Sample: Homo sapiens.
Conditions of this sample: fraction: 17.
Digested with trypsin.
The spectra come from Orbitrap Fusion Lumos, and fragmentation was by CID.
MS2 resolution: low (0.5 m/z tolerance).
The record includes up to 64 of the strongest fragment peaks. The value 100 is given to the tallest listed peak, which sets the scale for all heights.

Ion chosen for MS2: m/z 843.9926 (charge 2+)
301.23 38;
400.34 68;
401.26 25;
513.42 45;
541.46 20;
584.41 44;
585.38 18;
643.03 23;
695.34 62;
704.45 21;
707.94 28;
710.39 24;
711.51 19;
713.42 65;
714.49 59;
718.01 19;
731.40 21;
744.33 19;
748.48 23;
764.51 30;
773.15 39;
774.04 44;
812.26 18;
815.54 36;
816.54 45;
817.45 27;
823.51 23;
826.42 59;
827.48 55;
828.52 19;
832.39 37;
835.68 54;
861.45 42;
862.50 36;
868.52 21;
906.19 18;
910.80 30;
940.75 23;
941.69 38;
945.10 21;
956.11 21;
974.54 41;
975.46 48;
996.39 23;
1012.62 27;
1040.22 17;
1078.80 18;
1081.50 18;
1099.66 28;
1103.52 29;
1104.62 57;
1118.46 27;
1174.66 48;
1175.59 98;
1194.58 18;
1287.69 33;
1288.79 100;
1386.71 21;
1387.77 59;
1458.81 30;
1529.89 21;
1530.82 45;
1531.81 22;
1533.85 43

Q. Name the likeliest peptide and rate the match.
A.
1) [+229.1629]-AVLAELNASLLGMR | confident, 99%

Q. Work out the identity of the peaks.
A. 301.23: b(1), 400.34: b(2), 401.26: b(2)+i, 513.42: b(3), 584.41: b(4), 585.38: b(4)+i, 695.34: b(5)-H2O, 713.42: b(5), 826.42: b(6), 861.45: y(8), 974.54: y(9), 1103.52: y(10), 1174.66: y(11), 1287.69: y(12), 1386.71: y(13)

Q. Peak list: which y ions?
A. y8, y9, y10, y11, y12 and y13.